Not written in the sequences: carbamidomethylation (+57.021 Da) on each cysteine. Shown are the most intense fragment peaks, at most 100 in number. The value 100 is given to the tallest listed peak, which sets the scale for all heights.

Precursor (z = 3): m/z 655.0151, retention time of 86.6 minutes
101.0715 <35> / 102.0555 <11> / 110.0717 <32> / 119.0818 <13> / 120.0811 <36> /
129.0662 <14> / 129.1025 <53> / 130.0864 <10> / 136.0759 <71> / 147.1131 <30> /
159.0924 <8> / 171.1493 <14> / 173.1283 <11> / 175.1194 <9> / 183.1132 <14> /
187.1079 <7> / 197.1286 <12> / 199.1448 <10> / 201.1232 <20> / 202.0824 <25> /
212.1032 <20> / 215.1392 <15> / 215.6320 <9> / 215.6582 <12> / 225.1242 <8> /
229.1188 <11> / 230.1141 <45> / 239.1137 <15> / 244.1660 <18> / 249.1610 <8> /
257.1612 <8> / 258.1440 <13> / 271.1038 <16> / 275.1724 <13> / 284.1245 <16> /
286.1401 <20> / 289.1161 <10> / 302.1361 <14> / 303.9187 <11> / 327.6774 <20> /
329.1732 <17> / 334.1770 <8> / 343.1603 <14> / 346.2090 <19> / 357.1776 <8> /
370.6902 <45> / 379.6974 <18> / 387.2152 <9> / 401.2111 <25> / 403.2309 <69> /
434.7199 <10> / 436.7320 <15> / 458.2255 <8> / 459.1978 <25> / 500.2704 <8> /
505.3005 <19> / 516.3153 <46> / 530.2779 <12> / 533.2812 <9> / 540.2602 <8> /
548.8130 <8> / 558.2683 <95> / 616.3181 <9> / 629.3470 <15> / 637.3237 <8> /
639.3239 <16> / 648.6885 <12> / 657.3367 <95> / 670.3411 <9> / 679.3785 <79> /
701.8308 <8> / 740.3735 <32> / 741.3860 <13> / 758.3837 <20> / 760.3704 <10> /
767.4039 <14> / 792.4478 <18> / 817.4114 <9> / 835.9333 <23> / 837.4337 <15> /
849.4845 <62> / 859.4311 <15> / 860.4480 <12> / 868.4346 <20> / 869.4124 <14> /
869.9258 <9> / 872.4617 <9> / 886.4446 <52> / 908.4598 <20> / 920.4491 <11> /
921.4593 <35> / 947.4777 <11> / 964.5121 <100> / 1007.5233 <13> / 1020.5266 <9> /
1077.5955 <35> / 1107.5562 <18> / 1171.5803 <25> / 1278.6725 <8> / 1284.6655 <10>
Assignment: HTGYVVTQLDGLYLGAQK (very high, 99%)
Chemical formula: C89H139N23O27; Matched intensity: 68%; Bond coverage: 15 of 17; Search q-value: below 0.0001; Species: Mus musculus; Observed mass: 1962.023 Da; Order not fixed by the main ion series: H1-T2, G3-Y4
What each peak is: Imm-Q at 101.07; Imm-H at 110.07; int GA at 129.07; y1-H2O at 129.10; y1-NH3 at 130.09; Imm-Y at 136.08; y1 at 147.11; int VV-CO at 171.15; int VT-CO at 173.13; int VT-H2O at 183.11; int VV at 199.14; int VT at 201.12; int TQ-H2O at 212.10; int LD at 229.12; int TQ at 230.11; b2 at 239.11; y2-H2O at 257.16; y2-NH3 at 258.14; y2 at 275.17; int LDG at 286.14; b6++ at 329.17; int GLY at 334.18; y3 at 346.21; int QLD at 357.18; b7-H2O++ at 370.69; b7++ at 379.70; y4 at 403.23; b8-H2O++ at 434.72; int TQLD at 458.23; b4 at 459.20; b9++ at 500.27; y5 at 516.32; b5-H2O at 540.26; b5 at 558.27; b6-H2O at 639.32; b6 at 657.34; y6 at 679.38; b7-H2O at 740.37; b7 at 758.38; b16-H2O++ at 835.93; y8 at 849.48; b8-H2O at 868.43; b8-NH3 at 869.41; b8 at 886.44; y9-NH3 at 947.48; y9 at 964.51; y10 at 1077.60; b11 at 1171.58; b12 at 1284.67

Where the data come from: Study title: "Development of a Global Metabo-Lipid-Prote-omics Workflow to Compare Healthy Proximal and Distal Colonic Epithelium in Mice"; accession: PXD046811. The sample was sourced from Mus musculus. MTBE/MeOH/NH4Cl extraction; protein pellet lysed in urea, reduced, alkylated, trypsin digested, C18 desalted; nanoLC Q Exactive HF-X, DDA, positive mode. Recorded for this sample: genotype: wild type; health: healthy. Protease used: trypsin. Instrument used: Q Exactive HF-X. Fragmentation used: HCD.